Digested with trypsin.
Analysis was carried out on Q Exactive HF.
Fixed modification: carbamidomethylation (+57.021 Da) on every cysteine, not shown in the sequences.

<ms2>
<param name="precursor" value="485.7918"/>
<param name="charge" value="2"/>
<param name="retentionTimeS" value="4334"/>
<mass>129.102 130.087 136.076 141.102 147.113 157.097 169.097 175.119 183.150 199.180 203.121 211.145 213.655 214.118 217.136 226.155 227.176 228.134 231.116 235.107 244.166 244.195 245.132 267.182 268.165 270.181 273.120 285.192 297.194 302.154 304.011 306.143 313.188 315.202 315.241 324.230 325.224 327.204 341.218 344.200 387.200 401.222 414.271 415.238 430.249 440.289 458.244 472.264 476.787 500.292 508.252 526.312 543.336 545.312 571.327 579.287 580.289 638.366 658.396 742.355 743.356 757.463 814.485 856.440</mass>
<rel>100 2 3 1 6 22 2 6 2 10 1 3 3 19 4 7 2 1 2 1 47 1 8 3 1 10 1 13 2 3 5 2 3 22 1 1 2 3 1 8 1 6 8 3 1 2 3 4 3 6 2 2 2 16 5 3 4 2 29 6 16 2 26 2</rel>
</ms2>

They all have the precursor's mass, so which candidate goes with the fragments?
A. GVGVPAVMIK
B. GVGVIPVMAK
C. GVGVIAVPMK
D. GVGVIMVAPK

(D)

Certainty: almost certain
Peak labels:
- 147.11: y(1)
- 244.17: y(2)
- 315.20: y(3)
- 414.27: y(4)
- 545.31: y(5)
- 658.40: y(6)
- 757.46: y(7)
- 814.49: y(8)
- 157.10: b(2)
- 214.12: b(3)
- 313.19: b(4)
- 130.09: y(1)-NH3
- 226.16: y(2)-H2O
- 297.19: y(3)-H2O
- 638.37: b(7)-H2O
- 129.10: a(2)
- 285.19: a(4)
- 476.79: precursor-H2O(2+)
- 141.10: int(AP-CO)
- 169.10: int(AP)
- 203.12: int(MV-CO)
- 217.14: int(IM-CO)
- 231.12: int(MV)
- 245.13: int(IM)
- 268.17: int(VAP)
- 270.18: int(GVI)
- 302.15: int(MVA)
- 344.20: int(VIM)
- 401.22: int(GVIM)
- 415.24: int(IMVA)